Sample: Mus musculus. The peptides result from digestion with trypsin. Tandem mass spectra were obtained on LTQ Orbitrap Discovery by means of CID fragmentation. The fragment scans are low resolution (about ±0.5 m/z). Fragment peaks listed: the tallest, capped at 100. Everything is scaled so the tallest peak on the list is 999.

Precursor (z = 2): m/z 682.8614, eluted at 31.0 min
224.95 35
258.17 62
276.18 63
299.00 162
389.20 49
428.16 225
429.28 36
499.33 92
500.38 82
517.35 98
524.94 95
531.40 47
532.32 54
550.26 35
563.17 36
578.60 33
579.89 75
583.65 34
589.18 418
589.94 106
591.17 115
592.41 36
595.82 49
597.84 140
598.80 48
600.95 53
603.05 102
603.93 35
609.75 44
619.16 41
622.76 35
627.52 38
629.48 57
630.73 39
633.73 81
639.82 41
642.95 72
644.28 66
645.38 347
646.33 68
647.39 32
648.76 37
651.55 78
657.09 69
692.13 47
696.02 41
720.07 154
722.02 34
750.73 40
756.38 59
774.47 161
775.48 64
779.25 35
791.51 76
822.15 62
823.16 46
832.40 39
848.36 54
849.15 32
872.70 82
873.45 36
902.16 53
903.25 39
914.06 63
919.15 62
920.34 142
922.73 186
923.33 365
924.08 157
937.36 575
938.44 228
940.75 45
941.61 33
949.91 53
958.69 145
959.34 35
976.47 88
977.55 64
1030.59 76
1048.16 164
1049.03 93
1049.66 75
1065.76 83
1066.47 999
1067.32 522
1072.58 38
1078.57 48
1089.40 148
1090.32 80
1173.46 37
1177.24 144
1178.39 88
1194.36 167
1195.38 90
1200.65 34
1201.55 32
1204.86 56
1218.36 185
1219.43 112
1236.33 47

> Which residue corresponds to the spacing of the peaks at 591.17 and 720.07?
Between the peaks lies a gap of 128.90, matching glutamate (E), for which the residue mass is 129.04.

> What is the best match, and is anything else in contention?
* [Carbamidomethyl]-IQEYEKQLEK (probable, 90%)

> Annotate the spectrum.
  276.18 y2
  299.00 b2
  389.20 y3
  428.16 b3
  429.28 b3 M+1
  517.35 y4
  563.17 a4
  591.17 b4
  597.84 y9^2+
  645.38 y5
  646.33 y5 M+1
  720.07 b5
  756.38 y6-H2O
  774.47 y6
  775.48 y6 M+1
  848.36 b6
  920.34 y7-NH3
  937.36 y7
  938.44 y7 M+1
  959.34 b7-NH3
  976.47 b7
  977.55 b7 M+1
  1066.47 y8
  1067.32 y8 M+1
  1089.40 b8
  1090.32 b8 M+1
  1194.36 y9
  1195.38 y9 M+1
  1218.36 b9
  1219.43 b9 M+1

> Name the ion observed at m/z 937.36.
m/z 937.36 = y7; the last 7 residues (YEKQLEK), charge 1+.

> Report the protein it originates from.
ATP synthase peripheral stalk subunit d, mitochondrial (Atp5pd, Q9DCX2), residues 112 to 121.

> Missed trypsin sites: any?
Yes, 1; the enzyme did not cut after K6.

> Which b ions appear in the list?
b2, b3, b4, b5, b6, b7, b8 and b9.